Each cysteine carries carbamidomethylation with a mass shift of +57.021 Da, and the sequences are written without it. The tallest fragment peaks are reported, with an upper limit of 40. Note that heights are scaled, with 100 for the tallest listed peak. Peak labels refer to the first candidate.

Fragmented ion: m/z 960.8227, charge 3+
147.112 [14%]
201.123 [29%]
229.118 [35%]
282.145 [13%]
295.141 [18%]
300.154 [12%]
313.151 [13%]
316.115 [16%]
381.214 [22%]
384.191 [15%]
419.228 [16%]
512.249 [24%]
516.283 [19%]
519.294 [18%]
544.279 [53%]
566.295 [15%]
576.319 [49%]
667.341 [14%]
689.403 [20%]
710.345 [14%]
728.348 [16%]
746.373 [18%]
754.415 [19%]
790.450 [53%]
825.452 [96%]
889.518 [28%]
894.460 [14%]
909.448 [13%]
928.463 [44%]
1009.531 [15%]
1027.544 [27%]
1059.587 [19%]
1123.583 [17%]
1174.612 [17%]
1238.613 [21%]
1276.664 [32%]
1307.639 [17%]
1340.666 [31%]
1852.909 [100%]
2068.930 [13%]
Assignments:
147.112: y1
1009.531: y8-NH3
1852.909: b17
Putative peptide: SNTKVAQHEGQQDLNTTRHMNVELK as its M+2 isotope
Assignment confidence: 0.25
Alternatives: HASSSPESLKPTPAPGSRREISSSPTSK as its M+2 isotope 0.05
The evidence is split between these peptides.

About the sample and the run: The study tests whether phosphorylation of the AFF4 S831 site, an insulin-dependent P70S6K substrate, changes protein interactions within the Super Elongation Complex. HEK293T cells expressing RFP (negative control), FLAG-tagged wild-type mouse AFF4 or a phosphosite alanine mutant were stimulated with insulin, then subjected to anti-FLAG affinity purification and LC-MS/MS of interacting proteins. Experimental condition: organism: Homo sapiens; strain: HEK293T; material: cells; treatment: insulin; dose: 100 nM; time: 30 min; extract: anti-FLAG immunoprecipitation. Protease used: trypsin. The instrument used was Orbitrap Fusion Lumos. These are deconvoluted peaks, so an ion of higher charge, the precursor included, can appear at its 1+ m/z.